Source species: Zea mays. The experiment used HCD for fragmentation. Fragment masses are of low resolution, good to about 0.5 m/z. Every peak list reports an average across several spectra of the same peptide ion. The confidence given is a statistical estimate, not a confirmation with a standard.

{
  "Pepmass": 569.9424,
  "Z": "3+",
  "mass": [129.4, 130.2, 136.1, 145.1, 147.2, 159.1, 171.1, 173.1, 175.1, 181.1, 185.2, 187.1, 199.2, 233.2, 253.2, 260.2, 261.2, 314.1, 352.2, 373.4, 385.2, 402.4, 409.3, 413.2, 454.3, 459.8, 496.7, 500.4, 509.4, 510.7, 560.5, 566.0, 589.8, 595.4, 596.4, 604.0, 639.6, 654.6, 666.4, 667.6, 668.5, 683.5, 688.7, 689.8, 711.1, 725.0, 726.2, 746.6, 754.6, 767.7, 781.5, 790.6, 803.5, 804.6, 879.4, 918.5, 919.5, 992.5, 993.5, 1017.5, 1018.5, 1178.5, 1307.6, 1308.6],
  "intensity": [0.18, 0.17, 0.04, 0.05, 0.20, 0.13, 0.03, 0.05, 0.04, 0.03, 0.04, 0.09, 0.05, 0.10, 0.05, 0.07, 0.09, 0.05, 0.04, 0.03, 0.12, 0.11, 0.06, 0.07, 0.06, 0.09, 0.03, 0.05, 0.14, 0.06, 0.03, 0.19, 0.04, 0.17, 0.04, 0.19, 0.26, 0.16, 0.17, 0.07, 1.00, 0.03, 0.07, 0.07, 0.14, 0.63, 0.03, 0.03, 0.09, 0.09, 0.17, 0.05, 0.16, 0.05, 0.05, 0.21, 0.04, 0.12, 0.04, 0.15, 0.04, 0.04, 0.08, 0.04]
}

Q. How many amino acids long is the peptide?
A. Residues: 14.

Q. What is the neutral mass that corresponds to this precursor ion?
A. 1706.805 Da, where the mass equals 3 times (m/z − 1.00728).

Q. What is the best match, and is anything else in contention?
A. ESDVFLVDHAWSFR (0.99)

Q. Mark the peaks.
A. immonium W 159.1, y1 175.1, b2-H2O 199.2, b3-H2O 314.1, y6++ 402.4, y3 409.3, b4-H2O 413.2, y7++ 459.8, y8-H2O++ 500.4, y8++ 509.4, y9++ 566.0, y4 595.4, y4 iso1 596.4, y10++ 639.6, y5 666.4, y5 iso1 667.6, y12++ 746.6, b13++ 767.7, y6 803.5, y6 iso1 804.6, y7 918.5, y7 iso1 919.5, y8 1017.5, y8 iso1 1018.5